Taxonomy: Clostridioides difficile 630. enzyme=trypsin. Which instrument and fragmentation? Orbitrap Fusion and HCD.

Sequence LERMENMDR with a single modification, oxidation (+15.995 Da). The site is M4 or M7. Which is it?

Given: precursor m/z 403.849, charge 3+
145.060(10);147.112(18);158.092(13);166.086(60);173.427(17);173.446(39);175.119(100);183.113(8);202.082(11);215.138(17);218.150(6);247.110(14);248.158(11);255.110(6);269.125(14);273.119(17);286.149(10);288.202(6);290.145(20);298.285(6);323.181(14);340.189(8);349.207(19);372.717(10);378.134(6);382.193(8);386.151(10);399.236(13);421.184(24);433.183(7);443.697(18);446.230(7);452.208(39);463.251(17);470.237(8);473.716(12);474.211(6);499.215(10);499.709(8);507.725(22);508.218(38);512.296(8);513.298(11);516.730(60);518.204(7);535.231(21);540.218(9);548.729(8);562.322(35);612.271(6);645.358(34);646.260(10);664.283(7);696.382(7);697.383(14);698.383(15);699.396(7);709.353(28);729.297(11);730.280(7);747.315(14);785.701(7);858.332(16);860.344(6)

Evidence: y3 at 421.184 and y4 at 535.231. Fits M4. Does not fit M7. The residue carrying it is M4: LERM(ox)ENMDR.

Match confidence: secure
Peak identities: 158.092 [y1-17] | 175.119 [y1] | 215.138 [a2] | 273.119 [y2-17] | 290.145 [y2] | 399.236 [b3] | 421.184 [y3] | 433.183 [internal-ERM(ox)] | 516.730 [y8-64^2+] | 518.204 [y4-17] | 535.231 [y4] | 540.218 [y8-17^2+] | 548.729 [y8^2+] | 646.260 [y5-18]